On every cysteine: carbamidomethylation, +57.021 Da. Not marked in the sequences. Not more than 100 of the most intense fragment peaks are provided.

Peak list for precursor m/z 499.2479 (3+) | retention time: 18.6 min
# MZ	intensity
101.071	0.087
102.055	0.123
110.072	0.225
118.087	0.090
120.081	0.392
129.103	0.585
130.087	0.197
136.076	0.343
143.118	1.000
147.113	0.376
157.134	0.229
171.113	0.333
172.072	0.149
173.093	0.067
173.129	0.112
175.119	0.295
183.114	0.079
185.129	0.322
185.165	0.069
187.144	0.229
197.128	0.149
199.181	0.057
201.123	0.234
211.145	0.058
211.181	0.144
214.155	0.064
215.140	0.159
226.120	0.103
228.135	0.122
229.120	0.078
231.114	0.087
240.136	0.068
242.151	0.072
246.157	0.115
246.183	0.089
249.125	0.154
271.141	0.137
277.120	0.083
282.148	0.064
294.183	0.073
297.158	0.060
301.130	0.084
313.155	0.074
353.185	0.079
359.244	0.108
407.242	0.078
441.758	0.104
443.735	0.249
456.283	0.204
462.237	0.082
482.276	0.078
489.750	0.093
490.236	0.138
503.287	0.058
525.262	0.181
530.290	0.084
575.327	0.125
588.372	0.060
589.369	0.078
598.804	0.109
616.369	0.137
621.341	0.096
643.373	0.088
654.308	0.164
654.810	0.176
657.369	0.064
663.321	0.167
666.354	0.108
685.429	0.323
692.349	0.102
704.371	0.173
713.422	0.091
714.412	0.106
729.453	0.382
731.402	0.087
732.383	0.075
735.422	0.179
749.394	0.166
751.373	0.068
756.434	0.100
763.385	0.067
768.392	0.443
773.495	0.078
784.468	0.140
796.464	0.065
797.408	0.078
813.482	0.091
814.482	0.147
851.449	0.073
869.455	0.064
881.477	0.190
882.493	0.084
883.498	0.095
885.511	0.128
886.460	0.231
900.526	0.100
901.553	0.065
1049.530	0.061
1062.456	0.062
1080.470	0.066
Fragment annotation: 147.113 is y1 +K, 246.183 is y2 +V, 621.341 is y5 +NFN, 749.394 is y6 +Q, 886.460 is y7 +H, 443.735 is y7(2+), 1049.530 is y8 +Y, 525.262 is y8(2+), 598.804 is y9(2+) +F, 663.321 is y10(2+) +E, 171.113 is b2 +AV, 129.103 is y1-H2O, 130.087 is y1-NH3, 732.383 is y6-NH3, 654.308 is y10-H2O(2+), 654.810 is y10-NH3(2+), 282.148 is b3-H2O, 143.118 is a2, 101.071 is imm(Q), 102.055 is imm(E), 110.072 is imm(H), 120.081 is imm(F), 136.076 is imm(Y)
Rank 1: AVEFYHQNFNVK
Confidence: very high, 99%
Other possibilities: -
Mods: none; Elemental formula: C70H98N18O19; Calculated monoisotopic mass: 1494.7256 Da; Matched intensity: 37%; Cleavages seen: 8 of 11; Organism: Vibrio cholerae; Residues whose order the peaks leave open: A1-V2, N8-N10

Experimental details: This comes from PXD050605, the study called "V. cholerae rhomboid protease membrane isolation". Taxonomy: Vibrio cholerae O1 biovar El Tor str. N16961. The sample: strain: N16961; material: membrane fraction; fraction: gel band 10. Protease for the digest: trypsin. Tandem mass spectra were obtained on Orbitrap Fusion Lumos.